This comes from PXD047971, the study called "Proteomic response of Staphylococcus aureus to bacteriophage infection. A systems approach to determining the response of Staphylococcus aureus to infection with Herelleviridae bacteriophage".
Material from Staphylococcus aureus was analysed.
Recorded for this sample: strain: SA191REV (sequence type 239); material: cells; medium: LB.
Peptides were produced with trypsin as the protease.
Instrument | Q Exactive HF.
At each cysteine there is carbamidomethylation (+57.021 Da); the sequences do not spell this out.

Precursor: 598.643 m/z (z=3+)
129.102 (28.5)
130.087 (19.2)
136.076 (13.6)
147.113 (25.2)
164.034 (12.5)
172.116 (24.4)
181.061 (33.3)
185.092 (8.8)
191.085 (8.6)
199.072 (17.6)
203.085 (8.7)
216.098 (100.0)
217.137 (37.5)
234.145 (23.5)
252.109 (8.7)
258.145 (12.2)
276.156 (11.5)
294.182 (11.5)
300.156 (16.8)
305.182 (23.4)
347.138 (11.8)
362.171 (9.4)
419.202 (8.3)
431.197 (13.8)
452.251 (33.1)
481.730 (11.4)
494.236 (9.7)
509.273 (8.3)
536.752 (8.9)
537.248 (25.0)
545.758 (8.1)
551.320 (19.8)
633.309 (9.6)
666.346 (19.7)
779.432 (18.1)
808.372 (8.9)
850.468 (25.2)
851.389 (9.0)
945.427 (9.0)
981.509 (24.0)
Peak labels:
| m/z | ion |
|---|---|
| 129.102 | y1-H2O |
| 147.113 | y1 |
| 130.087 | y1-NH3 |
| 258.145 | y2-H2O |
| 276.156 | y2 |
| 494.236 | b4 |
| 851.389 | b7 |
| 252.109 | b2 |
Rank 1: HNLEIDELAQQLNEK (confidence 0.90)
Modifications: none | Formula: C76H124N22O28 | Backbone bonds with an ion: 5 of 14 | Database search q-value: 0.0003 | Precursor neutral mass: 1792.907 Da
Another precursor seems to contribute: SQMALDVFASK/2 at m/z 598.80, with b2 216.098, y2 234.145, y3 305.182, b3 347.138, y4 452.251, y5 551.320, y6 666.346, y7 779.432, y8 850.468, y9 981.509